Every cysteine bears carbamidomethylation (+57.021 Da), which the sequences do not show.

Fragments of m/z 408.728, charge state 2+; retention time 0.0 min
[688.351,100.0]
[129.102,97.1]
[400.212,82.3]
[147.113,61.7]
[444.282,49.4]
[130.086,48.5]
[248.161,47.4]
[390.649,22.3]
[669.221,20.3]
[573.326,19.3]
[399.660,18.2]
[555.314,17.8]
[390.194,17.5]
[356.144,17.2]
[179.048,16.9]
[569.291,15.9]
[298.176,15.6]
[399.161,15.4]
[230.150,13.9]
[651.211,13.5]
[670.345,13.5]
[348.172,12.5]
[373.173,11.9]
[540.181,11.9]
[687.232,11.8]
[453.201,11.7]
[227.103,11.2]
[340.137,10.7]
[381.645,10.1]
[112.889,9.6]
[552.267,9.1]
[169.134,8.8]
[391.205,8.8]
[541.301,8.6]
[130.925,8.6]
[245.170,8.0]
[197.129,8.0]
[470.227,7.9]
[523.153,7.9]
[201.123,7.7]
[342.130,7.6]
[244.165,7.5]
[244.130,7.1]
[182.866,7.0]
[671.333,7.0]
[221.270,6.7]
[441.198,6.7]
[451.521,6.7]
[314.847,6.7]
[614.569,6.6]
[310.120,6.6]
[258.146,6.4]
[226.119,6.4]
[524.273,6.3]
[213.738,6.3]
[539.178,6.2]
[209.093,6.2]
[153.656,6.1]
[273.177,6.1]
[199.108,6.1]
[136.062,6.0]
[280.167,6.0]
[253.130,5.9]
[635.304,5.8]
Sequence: KDEPVTK
Est. probability: 99%
Runners-up: none found
PTMs: none; Elemental formula: C35H61N9O13; Calculated mass: 815.4389 Da; Intensity explained: 68%; Backbone bonds with an ion: 6 of 6; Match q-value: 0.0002; Protein match: Dihydroxyacetone kinase 1 (DAK1, P54838); Precursor neutral mass: 815.441 Da; Cleavage: one end was not made by the enzyme; Stretches of unproven order: none
Peak labels:
* 129.10 = y1-H2O
* 130.09 = y1-NH3
* 147.11 = y1
* 169.13 = int. PV-CO
* 197.13 = int. PV
* 201.12 = int. VT
* 226.12 = b2-H2O
* 227.10 = b2-NH3
* 230.15 = y2-H2O
* 244.13 = b2
* 248.16 = y2
* 280.17 = int. PVT-H2O
* 298.18 = int. PVT
* 342.13 = int. DEP
* 356.14 = b3-NH3
* 373.17 = b3
* 400.21 = precursor-NH3^2
* 441.20 = int. DEPV
* 444.28 = y4
* 453.20 = b4-NH3
* 470.23 = b4
* 541.30 = a5
* 552.27 = b5-NH3
* 555.31 = y5-H2O
* 569.29 = b5
* 573.33 = y5
* 670.35 = b6
* 671.33 = y6-NH3
* 688.35 = y6

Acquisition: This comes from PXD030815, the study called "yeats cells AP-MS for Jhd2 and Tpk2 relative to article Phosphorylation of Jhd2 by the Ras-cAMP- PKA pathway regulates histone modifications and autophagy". The sample was obtained from Saccharomyces cerevisiae. Recorded for this sample: material: affinity-purified protein complexes from cell lysate; medium: YPD rich medium; time: grown to OD600 1.0; extract: anti-FLAG or IgG bead affinity purification, on-bead trypsin digest. Proteolysis was carried out with trypsin. Tandem mass spectra were obtained on Q Exactive HF by means of HCD fragmentation.